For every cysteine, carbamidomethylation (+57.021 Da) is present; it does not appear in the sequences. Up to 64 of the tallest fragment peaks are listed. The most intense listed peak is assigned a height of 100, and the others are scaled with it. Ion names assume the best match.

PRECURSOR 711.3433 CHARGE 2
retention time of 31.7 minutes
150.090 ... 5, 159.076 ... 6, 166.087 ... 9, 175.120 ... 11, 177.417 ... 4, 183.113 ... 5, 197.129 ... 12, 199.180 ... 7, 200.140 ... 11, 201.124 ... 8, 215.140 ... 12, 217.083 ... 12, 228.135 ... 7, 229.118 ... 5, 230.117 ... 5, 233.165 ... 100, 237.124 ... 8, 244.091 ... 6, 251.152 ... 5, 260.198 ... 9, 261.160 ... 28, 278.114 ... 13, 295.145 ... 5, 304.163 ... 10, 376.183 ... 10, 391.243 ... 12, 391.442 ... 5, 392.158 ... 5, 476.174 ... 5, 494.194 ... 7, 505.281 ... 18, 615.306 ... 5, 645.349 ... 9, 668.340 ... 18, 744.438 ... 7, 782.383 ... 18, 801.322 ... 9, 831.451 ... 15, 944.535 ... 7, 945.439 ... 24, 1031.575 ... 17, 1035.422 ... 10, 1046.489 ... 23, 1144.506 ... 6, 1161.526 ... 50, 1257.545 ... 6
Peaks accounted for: {"233.165": "a2+", "1161.526": "y9+", "261.160": "b2+", "945.439": "y7+", "1046.489": "y8+", "505.281": "y4+", "782.383": "y6+", "668.340": "y5+", "278.114": "int YN", "391.243": "y3+", "217.083": "int DT", "376.183": "b3+", "260.198": "y2+", "201.124": "int LD-CO", "1144.506": "y9-NH3+", "1257.545": "b10-H2O+", "392.158": "int NYN", "229.118": "int LD"}
Proposed peptide: FLDTYNYNMLK (99%)
Mods: none
Elemental formula: C66H96N14O19S
Calculated monoisotopic mass: 1420.6697 Da
Error: +1.7 ppm
Matched intensity: 62%
Cleavages seen: 8 of 10
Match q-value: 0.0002
Residues the ladder does not order: F1-L2, L10-K11

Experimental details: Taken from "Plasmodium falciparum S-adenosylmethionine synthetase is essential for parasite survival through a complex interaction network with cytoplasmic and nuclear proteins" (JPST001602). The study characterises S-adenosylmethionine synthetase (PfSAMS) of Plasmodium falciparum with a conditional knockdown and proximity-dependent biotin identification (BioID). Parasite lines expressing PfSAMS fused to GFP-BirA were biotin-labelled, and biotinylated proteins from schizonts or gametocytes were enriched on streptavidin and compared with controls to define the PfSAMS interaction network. The proteins underwent trypsin digestion. The technique used to fragment the peptides was HCD.